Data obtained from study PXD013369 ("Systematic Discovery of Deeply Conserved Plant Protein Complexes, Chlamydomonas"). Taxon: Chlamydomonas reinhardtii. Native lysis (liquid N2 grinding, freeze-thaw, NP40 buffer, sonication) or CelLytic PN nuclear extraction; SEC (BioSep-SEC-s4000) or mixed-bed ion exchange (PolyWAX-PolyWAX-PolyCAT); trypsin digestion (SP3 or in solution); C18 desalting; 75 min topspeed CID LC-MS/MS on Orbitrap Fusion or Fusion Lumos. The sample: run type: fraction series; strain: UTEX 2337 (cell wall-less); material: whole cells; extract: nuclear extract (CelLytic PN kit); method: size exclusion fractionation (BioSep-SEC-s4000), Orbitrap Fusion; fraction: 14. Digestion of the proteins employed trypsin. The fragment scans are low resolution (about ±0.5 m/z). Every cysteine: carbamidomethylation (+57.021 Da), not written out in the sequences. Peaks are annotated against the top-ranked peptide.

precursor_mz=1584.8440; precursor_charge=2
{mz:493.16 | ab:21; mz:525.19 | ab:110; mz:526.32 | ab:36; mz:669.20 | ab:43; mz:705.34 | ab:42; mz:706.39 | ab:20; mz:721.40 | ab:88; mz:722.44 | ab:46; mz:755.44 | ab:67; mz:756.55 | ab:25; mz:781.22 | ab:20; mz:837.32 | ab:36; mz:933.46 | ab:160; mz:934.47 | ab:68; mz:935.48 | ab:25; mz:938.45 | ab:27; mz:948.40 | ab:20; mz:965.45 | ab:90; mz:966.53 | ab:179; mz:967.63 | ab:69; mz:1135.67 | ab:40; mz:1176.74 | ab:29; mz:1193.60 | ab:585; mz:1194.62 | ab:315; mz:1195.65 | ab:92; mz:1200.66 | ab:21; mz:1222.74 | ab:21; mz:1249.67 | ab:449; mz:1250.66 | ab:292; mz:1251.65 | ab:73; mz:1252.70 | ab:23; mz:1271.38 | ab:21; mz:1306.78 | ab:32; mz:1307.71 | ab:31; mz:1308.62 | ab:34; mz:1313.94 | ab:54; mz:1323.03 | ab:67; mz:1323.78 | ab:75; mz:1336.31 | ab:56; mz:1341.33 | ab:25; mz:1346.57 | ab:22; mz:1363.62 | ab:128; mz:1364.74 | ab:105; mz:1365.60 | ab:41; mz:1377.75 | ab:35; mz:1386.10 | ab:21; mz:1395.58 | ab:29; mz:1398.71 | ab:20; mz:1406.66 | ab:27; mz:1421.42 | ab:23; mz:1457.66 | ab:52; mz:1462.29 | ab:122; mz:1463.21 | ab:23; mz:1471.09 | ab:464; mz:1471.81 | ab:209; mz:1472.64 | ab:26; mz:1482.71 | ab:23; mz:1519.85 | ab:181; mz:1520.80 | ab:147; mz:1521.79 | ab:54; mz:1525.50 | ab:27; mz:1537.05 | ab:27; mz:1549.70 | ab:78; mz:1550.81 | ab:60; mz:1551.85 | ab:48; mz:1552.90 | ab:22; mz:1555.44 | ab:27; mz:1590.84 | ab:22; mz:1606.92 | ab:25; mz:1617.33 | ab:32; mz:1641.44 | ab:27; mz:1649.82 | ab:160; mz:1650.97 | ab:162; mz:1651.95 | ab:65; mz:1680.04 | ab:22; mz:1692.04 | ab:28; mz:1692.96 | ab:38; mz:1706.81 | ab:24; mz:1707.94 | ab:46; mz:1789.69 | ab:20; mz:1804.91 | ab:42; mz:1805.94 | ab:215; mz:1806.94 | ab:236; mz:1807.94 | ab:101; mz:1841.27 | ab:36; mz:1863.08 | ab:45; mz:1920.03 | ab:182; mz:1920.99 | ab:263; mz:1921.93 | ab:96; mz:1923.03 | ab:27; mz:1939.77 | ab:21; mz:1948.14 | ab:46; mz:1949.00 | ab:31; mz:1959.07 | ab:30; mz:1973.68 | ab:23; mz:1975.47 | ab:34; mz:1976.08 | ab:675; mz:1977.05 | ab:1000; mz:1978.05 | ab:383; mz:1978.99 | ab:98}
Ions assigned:
y5	525.19
y7 +PV	721.40
y9 +PD	933.46
y11 +PY	1193.60
y12 +I	1306.78
y13 +G	1363.62
y15 +GV	1519.85
y19	1920.03
b6	755.44
b8 +PN	966.53
b11 +PGE	1249.67
b14 +PGF	1550.81
b15 +V	1649.82
b16 +G	1706.81
b17 +V	1805.94
b18 +G	1863.08
b19 +I	1976.08
b28^2	1471.09
y18-H2O	1804.91
b8-H2O	948.40
b19-NH3	1959.07
a8	938.45
y5 isotope	526.32
y7 isotope	722.44
b6 isotope	756.55
y9 isotope	934.47
b8 isotope	967.63
y11 isotope	1194.62
b11 isotope	1250.66
y12 isotope	1307.71
y13 isotope	1364.74
y15 isotope	1520.80
b14 isotope	1551.85
b15 isotope	1650.97
b17 isotope	1806.94
y19 isotope	1920.99
b19 isotope	1977.05
Best hit: WVTLVRPNPGEPGFVGVGIPYPDPVPAQPI
Match probability: 99%
Monoisotopic mass: 3167.6808 Da; Explained intensity: 69%; Backbone bonds with an ion: 13 of 29; Neutral mass: 3167.673 Da; Residues whose order the peaks leave open: W1-R6, P7-N8, P9-E11, P12-F14, P20-Y21, P22-D23, P24-V25, P26-Q28, P29-I30